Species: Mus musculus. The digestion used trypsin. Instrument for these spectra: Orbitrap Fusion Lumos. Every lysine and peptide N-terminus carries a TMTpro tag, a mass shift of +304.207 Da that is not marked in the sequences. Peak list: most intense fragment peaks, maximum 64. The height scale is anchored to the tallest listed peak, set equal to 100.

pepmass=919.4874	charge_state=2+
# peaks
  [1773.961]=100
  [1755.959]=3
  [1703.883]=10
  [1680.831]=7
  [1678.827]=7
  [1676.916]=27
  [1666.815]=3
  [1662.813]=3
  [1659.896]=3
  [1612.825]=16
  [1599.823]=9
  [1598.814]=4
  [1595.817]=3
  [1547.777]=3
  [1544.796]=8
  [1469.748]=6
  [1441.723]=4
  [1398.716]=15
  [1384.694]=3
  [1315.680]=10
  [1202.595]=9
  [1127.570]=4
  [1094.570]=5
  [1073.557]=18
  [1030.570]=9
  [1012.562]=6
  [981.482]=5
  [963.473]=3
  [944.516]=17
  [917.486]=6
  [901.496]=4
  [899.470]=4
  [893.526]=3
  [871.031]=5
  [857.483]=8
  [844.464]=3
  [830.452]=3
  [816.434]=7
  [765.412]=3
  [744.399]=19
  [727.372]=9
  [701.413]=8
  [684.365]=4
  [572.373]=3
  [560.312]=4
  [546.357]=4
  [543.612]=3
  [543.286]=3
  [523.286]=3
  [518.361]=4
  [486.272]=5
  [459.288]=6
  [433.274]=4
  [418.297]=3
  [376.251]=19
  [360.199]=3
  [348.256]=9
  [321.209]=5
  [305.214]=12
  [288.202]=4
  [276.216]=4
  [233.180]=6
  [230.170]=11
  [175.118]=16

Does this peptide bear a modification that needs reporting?
Yes. Modification entry: oxidation on M2.

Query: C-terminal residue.
Arginine, symbol R.

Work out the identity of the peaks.
175.118 -> y1 +R; 360.199 -> y3 +GQ; 560.312 -> y5 +SL; 744.399 -> y7 +PS; 857.483 -> y8 +L; 944.516 -> y9 +S; 1073.557 -> y10 +E; 1202.595 -> y11 +E; 1315.680 -> y12 +L; 376.251 -> b1 +A; 523.286 -> b2 +M[+15.9949]; 765.412 -> b4 +LE; 981.482 -> b6 +ES; 1094.570 -> b7 +L; 543.286 -> y5-NH3; 727.372 -> y7-NH3; 1398.716 -> y13-CH4SO; 459.288 -> b2-CH4SO; 572.373 -> b3-CH4SO; 701.413 -> b4-CH4SO; 830.452 -> b5-CH4SO; 917.486 -> b6-CH4SO; 963.473 -> b6-H2O; 1030.570 -> b7-CH4SO; 348.256 -> a1; 305.214 -> intact tag

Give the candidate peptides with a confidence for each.
AM[+15.9949]LEESLPSSLGQR (secure)

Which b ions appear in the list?
b1, b2, b4, b6 and b7.